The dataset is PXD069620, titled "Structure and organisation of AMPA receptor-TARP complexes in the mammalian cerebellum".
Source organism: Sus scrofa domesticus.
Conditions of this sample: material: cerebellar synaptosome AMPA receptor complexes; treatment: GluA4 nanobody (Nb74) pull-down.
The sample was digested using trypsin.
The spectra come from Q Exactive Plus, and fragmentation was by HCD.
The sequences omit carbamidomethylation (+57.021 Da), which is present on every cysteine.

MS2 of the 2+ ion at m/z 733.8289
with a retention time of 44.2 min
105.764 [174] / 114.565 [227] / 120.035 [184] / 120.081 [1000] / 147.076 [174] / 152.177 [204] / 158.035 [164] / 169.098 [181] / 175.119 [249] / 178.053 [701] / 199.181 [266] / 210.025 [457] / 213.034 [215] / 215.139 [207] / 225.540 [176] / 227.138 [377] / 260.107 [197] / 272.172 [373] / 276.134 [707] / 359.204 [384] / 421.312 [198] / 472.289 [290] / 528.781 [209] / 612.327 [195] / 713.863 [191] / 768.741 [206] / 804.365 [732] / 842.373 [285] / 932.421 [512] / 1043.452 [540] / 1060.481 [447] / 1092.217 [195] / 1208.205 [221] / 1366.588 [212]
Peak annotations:
m/z 175.119: y_1
m/z 272.172: y_2
m/z 359.204: y_3
m/z 472.289: y_4
m/z 804.365: y_7
m/z 932.421: y_8
m/z 1060.481: y_9
m/z 276.134: b_3
m/z 1043.452: y_9-NH3
m/z 260.107: int MQ
m/z 120.081: Imm-F
Proposed peptide: GAFMQQGCDISPR
Confidence: 0.99
Close rivals: none close
Molecular formula: C60H95N19O20S2
Calculated monoisotopic mass: 1465.6442 Da
Mass error: -0.7 ppm
Intensity explained: 49%
Cleavages seen: 8 of 12
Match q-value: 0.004
Measured neutral mass: 1465.643 Da
Specificity: one end was not made by the enzyme
Order not shown by the fragments: G1-F3, G7-D9